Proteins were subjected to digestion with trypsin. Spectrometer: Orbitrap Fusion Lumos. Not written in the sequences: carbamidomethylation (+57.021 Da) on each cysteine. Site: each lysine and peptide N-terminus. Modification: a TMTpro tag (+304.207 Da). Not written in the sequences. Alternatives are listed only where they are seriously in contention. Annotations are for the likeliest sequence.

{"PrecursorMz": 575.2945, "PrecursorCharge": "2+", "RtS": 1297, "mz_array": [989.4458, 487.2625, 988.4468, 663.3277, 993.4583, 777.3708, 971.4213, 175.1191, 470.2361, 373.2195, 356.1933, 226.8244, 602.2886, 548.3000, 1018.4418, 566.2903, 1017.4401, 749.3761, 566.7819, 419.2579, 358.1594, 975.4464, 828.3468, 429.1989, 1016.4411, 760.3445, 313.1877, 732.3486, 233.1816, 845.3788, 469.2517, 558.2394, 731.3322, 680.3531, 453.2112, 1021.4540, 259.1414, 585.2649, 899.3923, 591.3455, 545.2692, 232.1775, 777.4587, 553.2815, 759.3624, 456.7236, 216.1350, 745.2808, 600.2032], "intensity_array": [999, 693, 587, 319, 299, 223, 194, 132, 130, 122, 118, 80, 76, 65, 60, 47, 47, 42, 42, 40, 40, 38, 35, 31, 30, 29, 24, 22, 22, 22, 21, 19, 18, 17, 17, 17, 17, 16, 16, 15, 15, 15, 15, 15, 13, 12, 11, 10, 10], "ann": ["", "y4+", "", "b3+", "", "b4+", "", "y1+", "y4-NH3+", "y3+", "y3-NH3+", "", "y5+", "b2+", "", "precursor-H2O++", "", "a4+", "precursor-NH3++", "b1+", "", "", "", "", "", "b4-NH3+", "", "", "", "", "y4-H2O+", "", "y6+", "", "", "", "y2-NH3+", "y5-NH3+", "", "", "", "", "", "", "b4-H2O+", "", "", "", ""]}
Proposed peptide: NEDNPTR
Confidence in the match: confident, 99%
Molecular formula: C40[13C]7H77N13[15N]2O18; Theoretical neutral mass: 1148.5747 Da; Precursor error: -0.2 ppm; Intensity explained: 44%; Cleavages seen: 5 of 6; Precursor neutral mass: 1148.574 Da; Order not fixed by the main ion series: P5-T6